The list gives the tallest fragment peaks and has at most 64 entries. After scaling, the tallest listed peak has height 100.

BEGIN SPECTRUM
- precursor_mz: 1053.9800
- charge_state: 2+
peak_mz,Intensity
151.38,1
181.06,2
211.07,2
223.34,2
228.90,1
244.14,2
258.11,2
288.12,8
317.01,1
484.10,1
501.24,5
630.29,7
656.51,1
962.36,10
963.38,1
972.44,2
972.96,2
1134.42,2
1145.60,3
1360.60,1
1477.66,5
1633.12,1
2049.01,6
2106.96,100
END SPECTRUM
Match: SRNLFELIGDC[Carbamidomethyl]GDEYRY
Confidence in the match: 0.90
Formula: C91H135N25O31S; Calculated mass: 2105.9477 Da; Precursor error: -1.0 ppm; Matched intensity: 80%; Bond coverage: 6 of 16; Organism: Nitrososphaera viennensis; Neutral mass: 2105.945 Da; Order not shown by the fragments: S1-R2, N3-E6, G9-D10, C11-D13, Y15-Y17
Fragment annotation:
501.24  y3
630.29  y4
962.36  y7
1134.42  y9
1360.60  y11
244.14  b2
1145.60  b10
1477.66  b13
2106.96  parent

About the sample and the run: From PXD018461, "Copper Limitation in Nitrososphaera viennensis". Sample species: Nitrososphaera viennensis EN76. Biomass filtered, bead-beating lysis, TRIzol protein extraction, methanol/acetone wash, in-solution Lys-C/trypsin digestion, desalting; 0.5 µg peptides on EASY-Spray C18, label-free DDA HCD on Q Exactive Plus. Recorded for this sample: strain: EN76; material: cells; treatment: copper limitation (TETA chelator); time: 13 days; extract: TRIzol protein extract. The digestion used trypsin. The instrument used was Q Exactive Plus. Fragment m/z values are singly charged equivalents where a charge could be assigned, and as recorded otherwise.